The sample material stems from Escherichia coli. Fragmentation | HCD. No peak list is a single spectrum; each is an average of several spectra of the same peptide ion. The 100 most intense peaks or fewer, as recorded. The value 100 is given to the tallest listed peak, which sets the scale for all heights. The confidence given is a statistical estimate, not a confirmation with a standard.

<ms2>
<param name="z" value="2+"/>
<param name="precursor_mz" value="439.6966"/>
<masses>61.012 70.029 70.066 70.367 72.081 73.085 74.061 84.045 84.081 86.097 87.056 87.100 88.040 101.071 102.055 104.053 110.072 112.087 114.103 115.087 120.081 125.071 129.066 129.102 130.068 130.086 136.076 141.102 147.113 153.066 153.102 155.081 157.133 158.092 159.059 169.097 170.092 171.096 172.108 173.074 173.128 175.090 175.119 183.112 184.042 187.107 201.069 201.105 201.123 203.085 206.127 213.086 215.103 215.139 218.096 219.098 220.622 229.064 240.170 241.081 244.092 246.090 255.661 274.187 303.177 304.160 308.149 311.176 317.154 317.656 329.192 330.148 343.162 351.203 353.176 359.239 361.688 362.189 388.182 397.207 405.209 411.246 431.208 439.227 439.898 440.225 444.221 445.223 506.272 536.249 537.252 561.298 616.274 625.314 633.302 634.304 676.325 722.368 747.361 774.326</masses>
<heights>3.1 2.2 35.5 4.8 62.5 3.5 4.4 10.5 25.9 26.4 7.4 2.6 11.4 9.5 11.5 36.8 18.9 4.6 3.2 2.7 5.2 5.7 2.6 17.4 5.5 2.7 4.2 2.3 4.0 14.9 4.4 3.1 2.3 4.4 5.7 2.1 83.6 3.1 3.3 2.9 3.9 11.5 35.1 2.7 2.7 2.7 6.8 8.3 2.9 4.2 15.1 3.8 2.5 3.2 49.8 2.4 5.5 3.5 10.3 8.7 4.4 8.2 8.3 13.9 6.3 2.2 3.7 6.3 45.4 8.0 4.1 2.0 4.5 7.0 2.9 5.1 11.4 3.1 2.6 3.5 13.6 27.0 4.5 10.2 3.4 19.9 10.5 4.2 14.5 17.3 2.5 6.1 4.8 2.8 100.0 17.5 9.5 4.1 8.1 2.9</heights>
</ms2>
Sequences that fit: {"NMPMTER": "99%"}
Modified residues: none
Calculated monoisotopic mass: 877.3786 Da
Cleavages seen: 5 of 6
From protein: Galactoside O-acetyltransferase (lacA, P07464)
Protein positions: 2-8
Order not fixed by the main ion series: N1-M2
Assignments:
  633.302 y5+
  218.096 a2+
  317.154 y5++
  104.053 imm(M)
  70.066 imm(P)
  175.119 y1+
  634.304 y5+ 13C
  536.249 y4+
  405.209 y3+
  102.055 imm(E)
  84.045 imm(E-H2O)
  246.090 b2+
  317.656 y5++ 13C
  87.056 a1+
  616.274 y5-NH3+
  112.087 imm(R-NH3)
  74.061 imm(T)
  158.092 y1-NH3+
  308.149 y5-H2O++
  229.064 b2-NH3+
  388.182 y3-NH3+
  537.252 y4+ 13C
  219.098 a2+ 13C
  304.160 y2+
  330.148 PMT internal